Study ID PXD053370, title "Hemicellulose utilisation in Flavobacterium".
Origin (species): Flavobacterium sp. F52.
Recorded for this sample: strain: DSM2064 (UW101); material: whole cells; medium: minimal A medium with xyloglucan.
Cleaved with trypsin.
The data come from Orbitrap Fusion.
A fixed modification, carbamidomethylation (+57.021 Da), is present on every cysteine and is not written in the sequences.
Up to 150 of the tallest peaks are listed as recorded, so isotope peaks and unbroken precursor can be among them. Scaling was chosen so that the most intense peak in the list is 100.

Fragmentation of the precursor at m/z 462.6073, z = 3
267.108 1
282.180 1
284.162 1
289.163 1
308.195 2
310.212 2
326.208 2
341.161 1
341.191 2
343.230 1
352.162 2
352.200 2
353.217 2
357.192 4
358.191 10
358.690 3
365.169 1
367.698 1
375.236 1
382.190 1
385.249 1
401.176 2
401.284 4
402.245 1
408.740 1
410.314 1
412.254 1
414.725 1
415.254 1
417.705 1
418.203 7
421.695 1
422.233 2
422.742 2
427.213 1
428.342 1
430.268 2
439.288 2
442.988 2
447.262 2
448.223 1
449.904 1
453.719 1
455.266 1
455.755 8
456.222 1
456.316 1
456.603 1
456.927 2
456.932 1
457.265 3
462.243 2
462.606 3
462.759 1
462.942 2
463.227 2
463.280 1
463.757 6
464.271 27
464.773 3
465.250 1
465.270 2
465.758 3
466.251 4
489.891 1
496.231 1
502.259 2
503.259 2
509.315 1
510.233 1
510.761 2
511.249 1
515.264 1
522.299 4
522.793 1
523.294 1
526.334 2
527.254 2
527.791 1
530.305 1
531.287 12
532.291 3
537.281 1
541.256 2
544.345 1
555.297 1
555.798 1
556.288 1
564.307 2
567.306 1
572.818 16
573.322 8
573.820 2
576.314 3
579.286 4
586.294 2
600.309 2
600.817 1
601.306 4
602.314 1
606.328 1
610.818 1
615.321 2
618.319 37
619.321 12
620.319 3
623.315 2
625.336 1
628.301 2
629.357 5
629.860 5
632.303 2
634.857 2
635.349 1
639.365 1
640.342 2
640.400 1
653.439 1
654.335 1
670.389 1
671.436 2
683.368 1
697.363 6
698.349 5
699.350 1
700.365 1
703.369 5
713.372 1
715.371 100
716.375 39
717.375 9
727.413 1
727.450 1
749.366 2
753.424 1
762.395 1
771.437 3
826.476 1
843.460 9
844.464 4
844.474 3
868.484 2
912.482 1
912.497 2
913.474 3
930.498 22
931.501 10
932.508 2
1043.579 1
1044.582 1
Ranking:
* KITISKPSIENR	0.99
Elemental formula: C60H108N18O19; Monoisotopic mass: 1384.8038 Da; Share of listed intensity explained: 66%; Bonds covered: 10 of 11; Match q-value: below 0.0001; Observed mass: 1384.800 Da
Peak labels: 289.163 = y2, 326.208 = b3-NH3, 343.230 = b3, 358.191 = y6 2+, 358.690 = y6 2+ isotope, 401.176 = y3-NH3, 415.254 = int ITIS, 418.203 = y3, 422.233 = y7 2+, 430.268 = int TISK, 439.288 = b4-NH3, 456.316 = b4, 456.603 = prec-H2O 3+, 456.932 = prec-NH3 3+, 462.606 = prec 3+, 462.942 = prec 3+ isotope, 463.280 = prec 3+ 2nd isotope, 465.758 = y8 2+, 522.299 = y9 2+, 526.334 = b5-NH3, 531.287 = y4, 532.291 = y4 isotope, 541.256 = int PSIEN, 564.307 = y10-NH3 2+, 572.818 = y10 2+, 573.322 = y10 2+ isotope, 573.820 = y10 2+ 2nd isotope, 600.309 = y5-H2O, 618.319 = y5, 619.321 = y5 isotope, 620.319 = y5 2nd isotope, 629.357 = y11 2+, 629.860 = y11 2+ isotope, 653.439 = b6-H2O, 671.436 = b6, 697.363 = y6-H2O, 698.349 = y6-NH3, 699.350 = y6-NH3 isotope, 715.371 = y6, 716.375 = y6 isotope, 717.375 = y6 2nd isotope, 843.460 = y7, 844.464 = y7 isotope, 912.497 = y8-H2O, 913.474 = y8-NH3, 930.498 = y8, 931.501 = y8 isotope, 932.508 = y8 2nd isotope, 1043.579 = y9, 1044.582 = y9 isotope